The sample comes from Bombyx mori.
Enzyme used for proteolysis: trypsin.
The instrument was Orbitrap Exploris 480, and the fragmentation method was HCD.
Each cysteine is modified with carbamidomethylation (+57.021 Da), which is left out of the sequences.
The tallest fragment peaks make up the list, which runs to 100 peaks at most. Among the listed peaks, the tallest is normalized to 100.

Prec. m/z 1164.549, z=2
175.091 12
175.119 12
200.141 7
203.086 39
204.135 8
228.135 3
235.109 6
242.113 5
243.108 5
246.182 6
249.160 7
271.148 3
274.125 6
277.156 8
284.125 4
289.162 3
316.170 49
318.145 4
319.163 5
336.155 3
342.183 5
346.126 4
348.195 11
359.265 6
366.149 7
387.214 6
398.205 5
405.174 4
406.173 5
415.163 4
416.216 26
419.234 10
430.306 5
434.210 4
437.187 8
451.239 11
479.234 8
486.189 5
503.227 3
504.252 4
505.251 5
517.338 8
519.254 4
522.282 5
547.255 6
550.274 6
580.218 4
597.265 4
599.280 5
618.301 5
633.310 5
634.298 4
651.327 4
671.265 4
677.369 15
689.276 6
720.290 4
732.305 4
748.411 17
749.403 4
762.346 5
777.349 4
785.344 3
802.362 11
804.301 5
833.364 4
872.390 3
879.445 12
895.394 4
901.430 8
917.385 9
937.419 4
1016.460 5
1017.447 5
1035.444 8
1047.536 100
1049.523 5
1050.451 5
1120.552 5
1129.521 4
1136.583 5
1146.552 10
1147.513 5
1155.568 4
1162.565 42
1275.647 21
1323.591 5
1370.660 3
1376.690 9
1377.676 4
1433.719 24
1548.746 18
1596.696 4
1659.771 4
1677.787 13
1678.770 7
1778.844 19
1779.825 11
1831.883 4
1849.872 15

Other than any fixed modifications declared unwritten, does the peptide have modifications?
None to report.

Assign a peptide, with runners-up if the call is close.
MALYATEDGTIDPAMACSALVK [confident, 99%]

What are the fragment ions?
y2+ 246.18
y3+ 359.27
y4+ 430.31
y5+ 517.34
y6+ 677.37
y7+ 748.41
y8+ 879.45
y10+ 1047.54
y11+ 1162.57
y12+ 1275.65
y13+ 1376.69
y14+ 1433.72
y15+ 1548.75
y16+ 1677.79
y17+ 1778.84
y18+ 1849.87
b2+ 203.09
b3+ 316.17
b4+ 479.23
b5+ 550.27
b6+ 651.33
b8+ 895.39
y16-H2O+ 1659.77
y18-H2O+ 1831.88
b6-H2O+ 633.31
b7-H2O+ 762.35
b10-H2O+ 1035.44
a2+ 175.09
a4+ 451.24
YA internal 235.11
LY-CO internal 249.16
AMA internal 274.13
LY internal 277.16
DPA internal 284.13
YAT-H2O internal 318.15
YAT internal 336.16
TED internal 346.13
ALY internal 348.20

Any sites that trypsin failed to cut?
Missed cleavages: none.